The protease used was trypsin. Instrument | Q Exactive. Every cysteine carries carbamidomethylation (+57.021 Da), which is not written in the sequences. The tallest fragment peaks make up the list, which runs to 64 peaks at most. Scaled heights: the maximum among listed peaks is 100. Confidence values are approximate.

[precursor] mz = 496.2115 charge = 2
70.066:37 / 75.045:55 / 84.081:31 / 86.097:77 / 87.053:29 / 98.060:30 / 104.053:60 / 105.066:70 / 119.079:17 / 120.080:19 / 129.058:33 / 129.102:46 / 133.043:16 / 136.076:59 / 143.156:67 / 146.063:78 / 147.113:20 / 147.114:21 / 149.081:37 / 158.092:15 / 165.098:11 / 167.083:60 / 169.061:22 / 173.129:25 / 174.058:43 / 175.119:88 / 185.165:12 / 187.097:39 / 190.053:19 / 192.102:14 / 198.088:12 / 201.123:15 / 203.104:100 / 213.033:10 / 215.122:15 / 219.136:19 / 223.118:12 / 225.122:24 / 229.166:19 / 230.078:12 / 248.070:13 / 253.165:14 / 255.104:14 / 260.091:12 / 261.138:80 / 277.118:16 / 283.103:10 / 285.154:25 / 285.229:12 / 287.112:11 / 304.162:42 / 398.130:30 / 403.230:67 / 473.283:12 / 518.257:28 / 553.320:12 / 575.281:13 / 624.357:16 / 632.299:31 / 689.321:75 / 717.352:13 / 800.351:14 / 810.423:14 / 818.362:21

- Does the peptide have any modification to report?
  Yes, this peptide carries acetylation on the N-terminus.

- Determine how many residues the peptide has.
  The peptide is 9 residues long.

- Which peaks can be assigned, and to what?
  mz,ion
175.12,y1
304.16,y2
403.23,y3
518.26,y4
575.28,y5
632.30,y6
689.32,y7
818.36,y8
174.06,b1
158.09,y1-NH3
800.35,y8-H2O
146.06,a1
230.08,internal GGD
104.05,imm. M

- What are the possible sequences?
  1) [Acetyl]-MEGGGDVER, 99%